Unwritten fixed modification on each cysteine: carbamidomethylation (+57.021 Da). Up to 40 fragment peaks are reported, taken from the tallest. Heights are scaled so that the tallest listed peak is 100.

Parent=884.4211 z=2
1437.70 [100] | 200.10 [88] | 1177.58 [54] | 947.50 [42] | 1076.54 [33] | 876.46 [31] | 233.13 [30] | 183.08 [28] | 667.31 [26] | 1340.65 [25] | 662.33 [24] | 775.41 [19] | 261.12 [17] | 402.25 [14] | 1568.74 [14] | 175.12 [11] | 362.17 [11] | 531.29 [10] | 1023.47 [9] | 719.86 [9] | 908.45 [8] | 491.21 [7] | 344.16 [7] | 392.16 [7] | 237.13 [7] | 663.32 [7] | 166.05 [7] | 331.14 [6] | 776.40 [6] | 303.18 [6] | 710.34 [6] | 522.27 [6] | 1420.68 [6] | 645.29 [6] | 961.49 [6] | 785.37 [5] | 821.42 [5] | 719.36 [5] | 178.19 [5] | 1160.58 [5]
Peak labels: 175.12 y1 +R, 303.18 y2 +Q, 402.25 y3 +V, 531.29 y4 +E, 662.33 y5 +M, 775.41 y6 +I, 876.46 y7 +T, 947.50 y8 +A, 1076.54 y9 +E, 1177.58 y10 +T, 1340.65 y11 +Y, 1437.70 y12 +P, 719.36 y12++, 1568.74 y13 +M, 200.10 b2 +AQ, 331.14 b3 +M, 1420.68 y12-NH3, 710.34 y12-H2O++, 183.08 b2-NH3, 233.13 int. PY-CO, 261.12 int. PY, 344.16 int. PYT-H2O, 362.17 int. PYT, 392.16 int. MPY, 491.21 int. PYTE, 719.86 y12++ 13C
Best candidate: AQMPYTEATIMEVQR
Reliability: high, 99%
Mods: none
Elemental formula: C75H122N20O25S2
Mass error: -3.1 ppm
Intensity explained: 85%
Cleavages seen: 13 of 14
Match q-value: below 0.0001
Taxon: Homo sapiens
Precursor neutral mass: 1766.828 Da
Order taken from the database: A1-Q2

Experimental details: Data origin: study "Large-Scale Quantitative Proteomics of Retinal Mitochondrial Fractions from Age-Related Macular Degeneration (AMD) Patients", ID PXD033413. Organism(s): Homo sapiens. Sample details: material: retinal pigment epithelium, organelle-enriched fraction; clinical group: no AMD (Minnesota Grading System stage 1). Cleaved with trypsin. Data acquired on Orbitrap Fusion Lumos.